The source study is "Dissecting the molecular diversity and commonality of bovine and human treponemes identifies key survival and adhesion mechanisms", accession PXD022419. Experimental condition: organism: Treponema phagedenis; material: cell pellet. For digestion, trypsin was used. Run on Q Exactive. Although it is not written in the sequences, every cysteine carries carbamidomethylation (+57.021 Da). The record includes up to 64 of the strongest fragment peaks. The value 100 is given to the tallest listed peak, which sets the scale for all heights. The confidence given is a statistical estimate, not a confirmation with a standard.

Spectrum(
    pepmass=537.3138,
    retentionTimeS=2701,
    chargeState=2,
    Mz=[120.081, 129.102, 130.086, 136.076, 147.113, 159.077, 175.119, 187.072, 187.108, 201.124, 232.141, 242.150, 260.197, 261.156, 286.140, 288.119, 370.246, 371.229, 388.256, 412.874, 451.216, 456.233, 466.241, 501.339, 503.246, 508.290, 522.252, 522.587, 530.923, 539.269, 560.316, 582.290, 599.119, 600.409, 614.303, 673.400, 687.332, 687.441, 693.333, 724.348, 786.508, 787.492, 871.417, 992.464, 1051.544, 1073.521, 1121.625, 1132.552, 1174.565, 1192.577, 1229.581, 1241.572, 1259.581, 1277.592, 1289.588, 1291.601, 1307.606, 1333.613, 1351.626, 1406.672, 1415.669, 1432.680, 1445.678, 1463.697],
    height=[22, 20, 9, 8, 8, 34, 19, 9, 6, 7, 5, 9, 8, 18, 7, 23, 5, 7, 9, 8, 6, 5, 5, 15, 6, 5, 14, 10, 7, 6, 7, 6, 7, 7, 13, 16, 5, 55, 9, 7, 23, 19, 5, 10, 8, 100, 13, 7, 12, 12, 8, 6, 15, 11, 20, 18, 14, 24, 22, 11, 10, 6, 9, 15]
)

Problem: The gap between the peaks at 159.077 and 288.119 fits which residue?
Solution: Peak-to-peak difference 129.042; matches glutamate (E), residue mass 129.043.

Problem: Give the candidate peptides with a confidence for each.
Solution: TGEVSVLQLK - 0.99

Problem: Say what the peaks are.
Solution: y1 +K = 147.113, y2 +L = 260.197, y3 +Q = 388.256, y4 +L = 501.339, y5 +V = 600.409, y6 +S = 687.441, y7 +V = 786.508, b2 +TG = 159.077, b3 +E = 288.119, y1-H2O = 129.102, y1-NH3 = 130.086, y3-H2O = 370.246, y3-NH3 = 371.229, int(GEV) = 286.140

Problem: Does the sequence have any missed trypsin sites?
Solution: Missed cleavages: none.